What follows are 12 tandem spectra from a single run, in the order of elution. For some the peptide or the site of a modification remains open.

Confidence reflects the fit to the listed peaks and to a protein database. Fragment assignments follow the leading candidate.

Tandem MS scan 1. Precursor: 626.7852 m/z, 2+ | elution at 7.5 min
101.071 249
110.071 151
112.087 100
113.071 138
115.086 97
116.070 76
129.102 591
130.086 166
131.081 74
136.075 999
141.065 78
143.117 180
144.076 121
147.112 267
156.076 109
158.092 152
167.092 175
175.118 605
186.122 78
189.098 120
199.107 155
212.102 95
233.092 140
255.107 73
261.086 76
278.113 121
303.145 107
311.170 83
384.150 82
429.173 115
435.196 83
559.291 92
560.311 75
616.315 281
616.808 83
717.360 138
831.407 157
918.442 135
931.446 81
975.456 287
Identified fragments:
175.118  y1
559.291  y6
616.315  y7
717.360  y8
831.407  y9
918.442  y10
975.456  y11
278.113  b2
158.092  y1-NH3
261.086  b2-NH3
112.087  imm(R-NH3)
136.075  imm(Y)
Match: YNGSNTGGANAAR
Posterior probability: 99%
Alternative assignments: none in contention

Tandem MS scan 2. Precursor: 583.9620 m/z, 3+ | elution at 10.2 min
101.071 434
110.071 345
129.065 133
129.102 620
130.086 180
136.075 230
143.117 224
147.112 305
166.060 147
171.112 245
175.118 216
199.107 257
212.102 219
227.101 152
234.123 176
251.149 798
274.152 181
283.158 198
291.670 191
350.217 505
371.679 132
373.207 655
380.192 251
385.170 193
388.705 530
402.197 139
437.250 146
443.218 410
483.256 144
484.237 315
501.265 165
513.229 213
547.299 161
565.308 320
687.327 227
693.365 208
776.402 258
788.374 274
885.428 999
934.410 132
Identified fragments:
147.112  y1
373.207  y3
501.265  y4
687.327  y6
788.374  y7
885.428  y8
443.218  y8(2+)
251.149  b2
350.217  b3
437.250  b4
565.308  b5
283.158  b5(2+)
693.365  b6
129.102  y1-H2O
130.086  y1-NH3
483.256  y4-H2O
484.237  y4-NH3
547.299  b5-H2O
274.152  b5-H2O(2+)
776.402  b7-H2O
388.705  b7-H2O(2+)
171.112  internal PT-CO
199.107  internal PT
227.101  internal PE
385.170  internal PTAD
513.229  internal PTADQ
101.071  imm(Q)
110.071  imm(H)
Match: LHVSQQTAPTADQPEK
Posterior probability: 99%
Alternative assignments: none in contention

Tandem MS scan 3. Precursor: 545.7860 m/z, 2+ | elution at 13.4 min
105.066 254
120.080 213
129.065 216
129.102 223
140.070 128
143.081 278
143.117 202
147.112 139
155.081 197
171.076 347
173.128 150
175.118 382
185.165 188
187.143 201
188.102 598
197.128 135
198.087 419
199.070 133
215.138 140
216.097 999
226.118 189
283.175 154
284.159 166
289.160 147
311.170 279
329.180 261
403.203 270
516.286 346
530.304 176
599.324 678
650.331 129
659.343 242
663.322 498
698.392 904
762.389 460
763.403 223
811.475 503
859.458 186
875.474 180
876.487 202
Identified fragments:
175.118  y1
289.160  y2
403.203  y3
516.286  y4
663.322  y5
762.389  y6
875.474  y7
216.097  b2
329.180  b3
599.324  y5-CH4SO
698.392  y6-CH4SO
811.475  y7-CH4SO
198.087  b2-H2O
199.070  b2-NH3
311.170  b3-H2O
188.102  a2
187.143  internal TL-CO
197.128  internal TL-H2O
215.138  internal TL
Match: NTLVM(+15.99)INNR
Posterior probability: 99%
Alternative assignments: none in contention

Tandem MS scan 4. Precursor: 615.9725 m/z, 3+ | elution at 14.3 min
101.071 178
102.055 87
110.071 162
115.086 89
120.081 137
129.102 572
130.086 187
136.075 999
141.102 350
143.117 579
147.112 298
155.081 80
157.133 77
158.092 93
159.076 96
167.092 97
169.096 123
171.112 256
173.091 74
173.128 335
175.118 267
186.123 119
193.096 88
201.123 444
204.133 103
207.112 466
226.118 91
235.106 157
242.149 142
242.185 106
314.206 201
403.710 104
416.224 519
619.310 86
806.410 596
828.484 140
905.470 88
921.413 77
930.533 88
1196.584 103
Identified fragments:
175.118  y1
416.224  y4
806.410  y16(2+)
235.106  b2
828.484  b8
158.092  y1-NH3
207.112  a2
136.075  imm(Y)
Match: AYAGVRPLVASDDDPSGR
Posterior probability: 60%
Alternative assignments: none in contention

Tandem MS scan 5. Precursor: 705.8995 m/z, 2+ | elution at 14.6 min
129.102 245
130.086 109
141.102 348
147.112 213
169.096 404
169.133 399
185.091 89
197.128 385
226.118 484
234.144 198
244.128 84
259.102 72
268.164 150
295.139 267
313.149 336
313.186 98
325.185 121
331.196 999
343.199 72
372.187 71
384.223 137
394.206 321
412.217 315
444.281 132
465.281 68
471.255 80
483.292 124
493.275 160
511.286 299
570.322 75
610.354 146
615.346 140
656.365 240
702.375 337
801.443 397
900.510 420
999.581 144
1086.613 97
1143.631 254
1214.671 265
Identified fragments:
147.112  y1
234.144  y2
331.196  y3
444.281  y4
615.346  y6
702.375  y7
801.443  y8
900.510  y9
999.581  y10
1086.613  y11
1143.631  y12
1214.671  y13
656.365  y14(2+)
197.128  b2
268.164  b3
325.185  b4
412.217  b5
511.286  b6
610.354  b7
129.102  y1-H2O
130.086  y1-NH3
313.186  y3-H2O
394.206  b5-H2O
493.275  b6-H2O
169.133  a2
384.223  a5
483.292  a6
141.102  internal PA-CO
169.096  internal PA
185.091  internal PS
226.118  internal PAG
244.128  internal GSV
259.102  internal SGN
313.149  internal PAGS
343.199  internal GSVV
372.187  internal SGNL
Match: VPAGSVVVSGNLPSK
Posterior probability: 99%
Alternative assignments: none in contention

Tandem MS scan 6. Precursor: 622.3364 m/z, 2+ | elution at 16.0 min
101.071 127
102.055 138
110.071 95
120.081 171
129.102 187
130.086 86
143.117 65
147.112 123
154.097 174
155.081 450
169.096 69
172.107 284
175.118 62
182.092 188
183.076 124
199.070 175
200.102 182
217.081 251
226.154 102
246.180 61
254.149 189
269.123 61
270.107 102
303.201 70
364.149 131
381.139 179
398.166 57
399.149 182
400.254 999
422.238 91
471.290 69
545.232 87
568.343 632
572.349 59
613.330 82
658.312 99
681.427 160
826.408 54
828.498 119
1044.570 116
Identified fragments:
147.112  y1
246.180  y2
303.201  y3
400.254  y4
471.290  y5
568.343  y6
681.427  y7
828.498  y8
1044.570  y10
200.102  b2
129.102  y1-H2O
130.086  y1-NH3
182.092  b2-H2O
183.076  b2-NH3
269.123  b3-H2O
270.107  b3-NH3
398.166  b4-H2O
399.149  b4-NH3
545.232  b5-H2O
658.312  b6-H2O
826.408  b8-H2O
101.071  a1
172.107  a2
613.330  prec-H2O(2+)
155.081  internal PG
169.096  internal PA
199.070  internal SE-H2O
217.081  internal SE
254.149  internal PGV
364.149  internal SEF
422.238  internal PAPGV
102.055  imm(E)
120.081  imm(F)
Match: QASEFLPAPGVK
Posterior probability: 99%
Alternative assignments: none in contention

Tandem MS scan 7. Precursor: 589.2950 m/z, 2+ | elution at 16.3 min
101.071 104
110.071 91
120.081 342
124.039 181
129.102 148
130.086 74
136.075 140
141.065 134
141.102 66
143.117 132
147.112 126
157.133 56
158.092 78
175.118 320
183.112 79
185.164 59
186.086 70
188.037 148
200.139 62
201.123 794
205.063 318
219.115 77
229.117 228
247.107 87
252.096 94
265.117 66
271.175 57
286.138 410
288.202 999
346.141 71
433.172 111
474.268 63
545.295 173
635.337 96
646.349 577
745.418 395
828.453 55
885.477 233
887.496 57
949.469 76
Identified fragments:
175.118  y1
288.202  y2
474.268  y4
646.349  y6
745.418  y7
949.469  y9
229.117  b2
286.138  b3
433.172  b4
158.092  y1-NH3
271.175  y2-NH3
828.453  y8-CH4SO
885.477  y9-CH4SO
201.123  a2
205.063  internal GM(+15.99)
Match: DLGM(+15.99)VTAADLR
Posterior probability: 99%
Alternative assignments: none in contention

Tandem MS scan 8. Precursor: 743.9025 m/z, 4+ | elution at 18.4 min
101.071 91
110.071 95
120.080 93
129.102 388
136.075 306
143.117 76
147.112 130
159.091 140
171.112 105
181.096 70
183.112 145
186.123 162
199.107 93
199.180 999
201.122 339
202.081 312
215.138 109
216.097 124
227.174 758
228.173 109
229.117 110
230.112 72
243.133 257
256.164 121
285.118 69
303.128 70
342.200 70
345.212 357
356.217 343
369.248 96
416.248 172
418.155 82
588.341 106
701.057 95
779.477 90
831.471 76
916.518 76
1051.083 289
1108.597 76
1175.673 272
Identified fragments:
147.112  y1
345.212  y3
416.248  y4
779.477  y7
1175.673  y11
588.341  y11(2+)
916.518  y17(2+)
1051.083  y20(2+)
701.057  y20(3+)
1108.597  y21(2+)
227.174  b2
356.217  b3
129.102  y1-H2O
256.164  y5-H2O(2+)
199.180  a2
171.112  internal PT-CO
181.096  internal PT-H2O
186.123  internal GK
199.107  internal PT
201.122  internal EV-CO
202.081  internal SN
215.138  internal LE-CO
216.097  internal NT
229.117  internal EV
230.112  internal TQ
243.133  internal LE
285.118  internal SNT-H2O
303.128  internal SNT
342.200  internal LEV
418.155  internal SNTD
101.071  imm(Q)
110.071  imm(H)
Match: ILEVSNTDPTATQLEGKPLADHLLAPTK
Posterior probability: 90%
Alternative assignments: none in contention

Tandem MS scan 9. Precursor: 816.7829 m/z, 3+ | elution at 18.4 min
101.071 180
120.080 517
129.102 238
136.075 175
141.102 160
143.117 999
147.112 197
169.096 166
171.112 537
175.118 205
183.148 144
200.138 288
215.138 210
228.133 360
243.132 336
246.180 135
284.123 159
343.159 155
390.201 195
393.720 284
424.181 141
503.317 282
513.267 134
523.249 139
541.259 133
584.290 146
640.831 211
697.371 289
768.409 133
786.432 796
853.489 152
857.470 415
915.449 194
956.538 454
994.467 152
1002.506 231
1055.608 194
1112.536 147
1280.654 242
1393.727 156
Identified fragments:
147.112  y1
246.180  y2
503.317  y5
786.432  y8
393.720  y8(2+)
857.470  y9
956.538  y10
1055.608  y11
171.112  b2
228.133  b3
343.159  b4
513.267  b6
853.489  b9
1280.654  b13
640.831  b13(2+)
1393.727  b14
697.371  b14(2+)
129.102  y1-H2O
215.138  y4-NH3(2+)
143.117  a2
200.138  a3
141.102  internal AP-CO
169.096  internal AP
284.123  internal PAD
541.259  internal PTDNI
Match: AVGDGLAIRPTDNIVVAPADGTVVK
Posterior probability: 99%
Alternative assignments: none in contention

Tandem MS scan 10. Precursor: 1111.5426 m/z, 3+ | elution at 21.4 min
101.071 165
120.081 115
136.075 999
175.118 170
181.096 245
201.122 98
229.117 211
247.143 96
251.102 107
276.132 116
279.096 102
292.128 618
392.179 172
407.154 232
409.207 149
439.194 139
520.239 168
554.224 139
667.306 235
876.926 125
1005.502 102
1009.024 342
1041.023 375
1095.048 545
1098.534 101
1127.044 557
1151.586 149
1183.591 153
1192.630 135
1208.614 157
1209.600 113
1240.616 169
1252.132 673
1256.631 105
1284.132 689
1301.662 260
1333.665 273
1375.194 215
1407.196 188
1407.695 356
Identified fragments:
175.118  y1
1256.631  y11
876.926  y16(2+)
1005.502  y19(2+)
1041.023  y20(2+)
1098.534  y21(2+)
1127.044  y22(2+)
1183.591  y23(2+)
1240.616  y24(2+)
1284.132  y25(2+)
1333.665  y26(2+)
1407.196  y27(2+)
229.117  b2
392.179  b3
520.239  b4
667.306  b5
1192.630  y11-CH4SO
1009.024  y20-CH4SO(2+)
1095.048  y22-CH4SO(2+)
1151.586  y23-CH4SO(2+)
1208.614  y24-CH4SO(2+)
1252.132  y25-CH4SO(2+)
1301.662  y26-CH4SO(2+)
1375.194  y27-CH4SO(2+)
201.122  a2
247.143  internal FV
251.102  internal SY
276.132  internal QF
279.096  internal DY
292.128  internal YQ
407.154  internal DYQ
439.194  internal YQF
554.224  internal DYQF
101.071  imm(Q)
120.081  imm(F)
136.075  imm(Y)
1407.695  y27(2+) iso1
Match: LDYQFVSNIGDAGTVGARPDNTM(+15.99)LSLGVSYR
Posterior probability: 90%
Alternative assignments: none in contention

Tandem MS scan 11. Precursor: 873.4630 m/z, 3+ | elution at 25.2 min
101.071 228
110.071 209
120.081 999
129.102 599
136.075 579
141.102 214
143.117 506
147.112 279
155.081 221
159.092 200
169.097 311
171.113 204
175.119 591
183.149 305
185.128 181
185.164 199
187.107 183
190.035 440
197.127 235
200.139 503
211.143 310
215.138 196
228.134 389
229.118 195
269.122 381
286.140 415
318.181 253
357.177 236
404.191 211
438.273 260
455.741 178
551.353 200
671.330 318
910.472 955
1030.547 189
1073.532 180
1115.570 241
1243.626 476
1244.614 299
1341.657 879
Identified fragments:
175.119  y1
910.472  y8
455.741  y8(2+)
1073.532  y9
1244.614  y11
1341.657  y12
671.330  y12(2+)
286.140  b3
269.122  internal PGN
438.273  internal PLLN
551.353  internal PLLNI
101.071  imm(Q)
136.075  imm(Y)
Match: GDLLAEQPLLNIPGNYPAYYAAVR
Posterior probability: 90%
Alternative assignments: none in contention

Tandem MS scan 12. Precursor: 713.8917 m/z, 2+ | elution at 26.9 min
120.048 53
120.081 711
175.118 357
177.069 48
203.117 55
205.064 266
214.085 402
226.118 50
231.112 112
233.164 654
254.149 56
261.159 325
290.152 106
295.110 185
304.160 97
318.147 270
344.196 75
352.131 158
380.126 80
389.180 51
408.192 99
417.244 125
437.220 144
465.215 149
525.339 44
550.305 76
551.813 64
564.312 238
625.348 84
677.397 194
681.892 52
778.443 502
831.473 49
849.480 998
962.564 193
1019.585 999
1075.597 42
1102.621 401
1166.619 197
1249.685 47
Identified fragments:
175.118  y1
304.160  y2
417.244  y3
564.312  y4
677.397  y5
778.443  y6
849.480  y7
962.564  y8
1019.585  y9
1166.619  y10
261.159  b2
408.192  b3
465.215  b4
831.473  y7-H2O
1102.621  y10-CH4SO
1249.685  y11-CH4SO
344.196  b3-CH4SO
233.164  a2
437.220  a4
681.892  prec-CH4SO(2+)
177.069  internal M(+15.99)G-CO
205.064  internal M(+15.99)G
295.110  internal FM(+15.99)
318.147  internal M(+15.99)GL
352.131  internal FM(+15.99)G
120.081  imm(F)
Match: IFM(+15.99)GLATLFLER
Posterior probability: 99%
Alternative assignments: none in contention

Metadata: The sample was digested using trypsin. Fragment spectra were generated by HCD and measured on Q Exactive HF.